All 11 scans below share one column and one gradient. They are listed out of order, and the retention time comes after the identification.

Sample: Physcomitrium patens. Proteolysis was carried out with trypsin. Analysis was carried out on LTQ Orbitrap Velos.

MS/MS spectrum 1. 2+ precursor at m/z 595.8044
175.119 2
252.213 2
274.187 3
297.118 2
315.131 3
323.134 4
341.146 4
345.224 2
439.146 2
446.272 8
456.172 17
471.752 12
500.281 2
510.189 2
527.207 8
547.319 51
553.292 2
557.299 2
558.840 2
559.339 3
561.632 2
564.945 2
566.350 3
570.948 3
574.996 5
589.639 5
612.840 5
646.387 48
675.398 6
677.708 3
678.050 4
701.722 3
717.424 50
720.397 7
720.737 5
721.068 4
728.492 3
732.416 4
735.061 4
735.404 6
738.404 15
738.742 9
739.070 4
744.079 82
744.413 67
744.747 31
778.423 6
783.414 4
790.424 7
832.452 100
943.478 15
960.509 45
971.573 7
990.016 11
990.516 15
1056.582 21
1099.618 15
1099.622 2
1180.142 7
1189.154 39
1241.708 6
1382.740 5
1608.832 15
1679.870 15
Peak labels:
175.119 → y1 +R
345.224 → y3 +GI
446.272 → y4 +T
547.319 → y5 +T
646.387 → y6 +V
717.424 → y7 +A
832.452 → y8 +D
960.509 → y9 +Q
943.478 → y9-NH3
471.752 → y9-H2O++
341.146 → b3-H2O
456.172 → b4-H2O
527.207 → b5-H2O
315.131 → internal QDA
What it could be:
* ETQDAVTTGIR [99%]
Recorded at 93.9 min

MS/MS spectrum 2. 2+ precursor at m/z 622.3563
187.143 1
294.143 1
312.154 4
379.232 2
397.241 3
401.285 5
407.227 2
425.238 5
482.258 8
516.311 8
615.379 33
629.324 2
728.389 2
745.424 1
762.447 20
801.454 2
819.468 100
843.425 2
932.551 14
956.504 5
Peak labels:
401.285 → y3 +LLR
516.311 → y4 +D
615.379 → y5 +V
762.447 → y6 +F
819.468 → y7 +G
932.551 → y8 +L
312.154 → b3 +[Gln->pyro-Glu]-QVT
425.238 → b4 +L
482.258 → b5 +G
629.324 → b6 +F
728.389 → b7 +V
843.425 → b8 +D
956.504 → b9 +L
745.424 → y6-NH3
801.454 → y7-H2O
294.143 → b3-H2O
407.227 → b4-H2O
397.241 → a4
What it could be:
* [Gln->pyro-Glu]-QVTLGFVDLLR [99%]
Recorded at 367.3 min

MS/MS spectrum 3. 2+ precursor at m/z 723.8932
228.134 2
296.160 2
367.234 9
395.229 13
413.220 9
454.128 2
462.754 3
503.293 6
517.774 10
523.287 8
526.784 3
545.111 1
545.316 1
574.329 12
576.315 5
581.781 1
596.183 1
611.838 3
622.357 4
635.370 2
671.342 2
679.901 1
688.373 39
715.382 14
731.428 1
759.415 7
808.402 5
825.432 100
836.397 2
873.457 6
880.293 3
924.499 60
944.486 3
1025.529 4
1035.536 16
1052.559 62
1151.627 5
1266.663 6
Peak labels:
503.293 → y5
574.329 → y6 +A
688.373 → y7 +N
825.432 → y8 +H
413.220 → y8++
924.499 → y9 +V
462.754 → y9++
1052.559 → y10 +Q
526.784 → y10++
1151.627 → y11 +V
576.315 → y11++
611.838 → y12++ +A
296.160 → b3 +[Gln->pyro-Glu]-QLA
395.229 → b4 +V
523.287 → b5 +Q
622.357 → b6 +V
759.415 → b7 +H
873.457 → b8 +N
944.486 → b9 +A
671.342 → y7-NH3
808.402 → y8-NH3
1035.536 → y10-NH3
517.774 → y10-H2O++
367.234 → a4
715.382 → precursor-NH3++
228.134 → internal VQ
What it could be:
* [Gln->pyro-Glu]-QLAVQVHNAGGTLR [99%]
Recorded at 129.0 min

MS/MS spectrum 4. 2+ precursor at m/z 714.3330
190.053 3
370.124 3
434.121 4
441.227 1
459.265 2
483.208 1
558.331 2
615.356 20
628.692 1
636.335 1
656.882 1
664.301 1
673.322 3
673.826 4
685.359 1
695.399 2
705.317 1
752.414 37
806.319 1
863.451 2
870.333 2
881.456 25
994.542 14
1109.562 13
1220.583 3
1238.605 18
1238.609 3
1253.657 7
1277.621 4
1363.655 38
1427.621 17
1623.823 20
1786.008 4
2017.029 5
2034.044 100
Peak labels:
459.265 → y4
558.331 → y5 +V
615.356 → y6 +G
752.414 → y7 +H
881.456 → y8 +E
441.227 → y8++
994.542 → y9 +L
1109.562 → y10 +D
1238.609 → y11 +E
190.053 → b1 +[Acetyl]-M[Oxidation]
434.121 → b3 +ED
870.333 → b7
863.451 → y8-H2O
1220.583 → y11-H2O
370.124 → b3-CH4SO
483.208 → b4-CH4SO
705.317 → precursor-H2O++
What it could be:
* [Acetyl]-M[Oxidation]EDLEHGVNVAR [99%]
Recorded at 143.9 min

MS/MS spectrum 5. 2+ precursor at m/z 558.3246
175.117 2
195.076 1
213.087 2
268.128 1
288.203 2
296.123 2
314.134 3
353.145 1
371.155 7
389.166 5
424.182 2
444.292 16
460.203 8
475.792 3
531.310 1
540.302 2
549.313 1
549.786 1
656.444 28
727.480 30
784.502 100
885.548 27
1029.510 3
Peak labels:
175.117 → y1 +R
288.203 → y2 +I
444.292 → y4 +GV
656.444 → y6 +VL
727.480 → y7 +A
784.502 → y8 +G
885.548 → y9 +T
389.166 → b4
460.203 → b5 +A
213.087 → b2-H2O
314.134 → b3-H2O
371.155 → b4-H2O
549.313 → precursor-H2O++
What it could be:
* [Acetyl]-STTGAVLGVIR [99%]
Recorded at 230.3 min

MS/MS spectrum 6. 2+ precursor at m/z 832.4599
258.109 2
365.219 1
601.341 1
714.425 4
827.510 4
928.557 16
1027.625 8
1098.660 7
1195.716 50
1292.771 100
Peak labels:
601.341 → y5
714.425 → y6 +L
827.510 → y7 +L
928.557 → y8 +T
1027.625 → y9 +V
1098.660 → y10 +A
1195.716 → y11 +P
1292.771 → y12 +P
258.109 → b3 +[Acetyl]-SGA
365.219 → internal PPAV
What it could be:
* [Acetyl]-SGANPPAVTLLQNIAR [99%]
Recorded at 314.1 min

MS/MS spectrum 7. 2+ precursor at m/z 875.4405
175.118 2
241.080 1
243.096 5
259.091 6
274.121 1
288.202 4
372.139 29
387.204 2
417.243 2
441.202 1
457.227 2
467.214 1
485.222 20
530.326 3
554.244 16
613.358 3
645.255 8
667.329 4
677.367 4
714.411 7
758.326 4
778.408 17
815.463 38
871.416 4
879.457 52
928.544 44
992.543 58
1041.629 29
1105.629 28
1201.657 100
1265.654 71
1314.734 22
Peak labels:
175.118 → y1 +R
288.202 → y2 +I
417.243 → y3 +E
530.326 → y4 +L
677.367 → y5 +M[Oxidation]
778.408 → y6 +T
879.457 → y7 +T
992.543 → y8 +L
1105.629 → y9 +L
1265.654 → y10 +C[Carbamidomethyl]
243.096 → b2 +[Acetyl]-AE
372.139 → b3 +E
485.222 → b4 +I
645.255 → b5 +C[Carbamidomethyl]
871.416 → b7 +LL
714.411 → y6-CH4SO
815.463 → y7-CH4SO
928.544 → y8-CH4SO
1041.629 → y9-CH4SO
1201.657 → y10-CH4SO
1314.734 → y11-CH4SO
467.214 → b4-H2O
457.227 → a4
241.080 → internal EE-H2O
259.091 → internal EE
274.121 → internal IC[Carbamidomethyl]
387.204 → internal IC[Carbamidomethyl]L
What it could be:
* [Acetyl]-AEEIC[Carbamidomethyl]LLTTM[Oxidation]LEIR [99%]
Recorded at 362.8 min

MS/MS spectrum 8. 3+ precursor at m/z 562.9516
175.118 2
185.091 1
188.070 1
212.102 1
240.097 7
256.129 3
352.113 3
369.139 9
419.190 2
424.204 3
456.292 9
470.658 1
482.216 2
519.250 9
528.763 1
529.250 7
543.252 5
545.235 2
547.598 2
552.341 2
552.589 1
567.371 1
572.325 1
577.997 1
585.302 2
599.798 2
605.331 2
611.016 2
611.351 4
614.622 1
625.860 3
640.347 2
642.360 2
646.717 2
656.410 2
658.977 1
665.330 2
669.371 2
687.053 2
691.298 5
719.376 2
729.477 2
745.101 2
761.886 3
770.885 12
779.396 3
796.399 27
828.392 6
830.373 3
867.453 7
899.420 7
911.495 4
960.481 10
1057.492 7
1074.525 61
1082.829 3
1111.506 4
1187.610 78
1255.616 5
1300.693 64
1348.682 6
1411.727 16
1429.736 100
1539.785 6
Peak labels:
175.118 → y1 +R
519.250 → y5
691.298 → y7 +GD
424.204 → y8++ +R
960.481 → y9 +L
1074.525 → y10 +N
1187.610 → y11 +I
1300.693 → y12 +L
1429.736 → y13 +E
779.396 → y14++ +Q
830.373 → y8-NH3
1057.492 → y10-NH3
528.763 → y10-H2O++
529.250 → y10-NH3++
585.302 → y11-H2O++
1411.727 → y13-H2O
1539.785 → y14-H2O
770.885 → y14-NH3++
240.097 → b2-H2O
369.139 → b3-H2O
What it could be:
* EQELINLRGDGTGER [99%]
Recorded at 138.1 min

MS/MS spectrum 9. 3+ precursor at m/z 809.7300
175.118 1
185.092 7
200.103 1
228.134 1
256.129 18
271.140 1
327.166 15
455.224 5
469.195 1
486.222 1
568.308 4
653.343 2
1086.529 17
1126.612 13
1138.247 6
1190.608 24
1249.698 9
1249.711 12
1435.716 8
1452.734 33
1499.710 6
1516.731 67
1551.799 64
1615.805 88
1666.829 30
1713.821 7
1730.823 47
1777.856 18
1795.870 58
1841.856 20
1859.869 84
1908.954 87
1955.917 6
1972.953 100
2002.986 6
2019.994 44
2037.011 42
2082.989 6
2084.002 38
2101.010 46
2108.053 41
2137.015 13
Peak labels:
175.118 → y1 +R
1190.608 → y9
1516.731 → y12 +PND
1615.805 → y13 +V
1730.823 → y14 +D
1859.869 → y15 +E
1972.953 → y16 +L
2101.010 → y17 +Q
1086.529 → y18++ +A
185.092 → b2 +[Acetyl]-AA
256.129 → b3 +A
327.166 → b4 +A
455.224 → b5 +Q
568.308 → b6 +L
1126.612 → y9-CH4SO
1452.734 → y12-CH4SO
1499.710 → y12-NH3
1551.799 → y13-CH4SO
1666.829 → y14-CH4SO
1795.870 → y15-CH4SO
1841.856 → y15-H2O
1908.954 → y16-CH4SO
1955.917 → y16-NH3
2037.011 → y17-CH4SO
2082.989 → y17-H2O
2084.002 → y17-NH3
2108.053 → y18-CH4SO
228.134 → a3
200.103 → internal AQ
271.140 → internal AAQ
486.222 → internal QLED
What it could be:
* [Acetyl]-AAAAQLEDVPNDSLFHEVM[Oxidation]RR [99%]
Recorded at 233.3 min

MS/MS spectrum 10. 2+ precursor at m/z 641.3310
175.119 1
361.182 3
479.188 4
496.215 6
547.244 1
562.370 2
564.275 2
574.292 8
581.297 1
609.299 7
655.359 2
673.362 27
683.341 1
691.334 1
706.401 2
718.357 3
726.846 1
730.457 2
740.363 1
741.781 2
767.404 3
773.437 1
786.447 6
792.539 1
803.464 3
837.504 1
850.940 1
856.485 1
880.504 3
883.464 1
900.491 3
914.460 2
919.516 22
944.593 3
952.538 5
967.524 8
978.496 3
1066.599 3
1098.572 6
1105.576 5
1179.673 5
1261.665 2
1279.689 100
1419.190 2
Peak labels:
175.119 → y1 +R
574.292 → y5
673.362 → y6 +V
786.447 → y7 +I
900.491 → y8 +N
496.215 → b5
609.299 → b6 +I
978.496 → b10
883.464 → y8-NH3
479.188 → b5-NH3
691.334 → b7-NH3
What it could be:
* [Gln->pyro-Glu]-QGVNNIVAQAER [99%]
Recorded at 193.1 min

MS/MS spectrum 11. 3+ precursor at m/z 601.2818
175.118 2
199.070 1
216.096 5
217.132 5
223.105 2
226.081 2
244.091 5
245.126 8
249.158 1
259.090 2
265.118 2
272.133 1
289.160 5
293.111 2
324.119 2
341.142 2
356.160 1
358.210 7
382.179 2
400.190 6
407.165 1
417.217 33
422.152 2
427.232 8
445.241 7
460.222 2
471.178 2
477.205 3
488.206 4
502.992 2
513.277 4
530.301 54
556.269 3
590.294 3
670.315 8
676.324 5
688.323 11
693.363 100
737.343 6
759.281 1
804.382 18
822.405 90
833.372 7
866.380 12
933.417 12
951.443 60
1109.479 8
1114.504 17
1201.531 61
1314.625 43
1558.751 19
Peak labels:
175.118 → y1 +R
289.160 → y2 +N
417.217 → y3 +Q
530.301 → y4 +I
693.363 → y5 +Y
822.405 → y6 +E
951.443 → y7 +E
1114.504 → y8 +Y
1201.531 → y9 +S
1314.625 → y10 +L
1558.751 → y12 +PF
244.091 → b2 +NE
341.142 → b3 +P
488.206 → b4 +F
688.323 → b6 +LS
1109.479 → b9 +YEE
272.133 → y2-NH3
400.190 → y3-NH3
513.277 → y4-NH3
226.081 → b2-H2O
324.119 → b3-NH3
670.315 → b6-H2O
833.372 → b7-H2O
216.096 → a2
217.132 → internal PF-CO
245.126 → internal PF
259.090 → internal EE
265.118 → internal YE-CO
293.111 → internal YE
358.210 → internal PFL
422.152 → internal YEE
445.241 → internal PFLS
737.343 → internal PFLSYE
What it could be:
* NEPFLSYEEYIQNR [99%]
Recorded at 243.1 min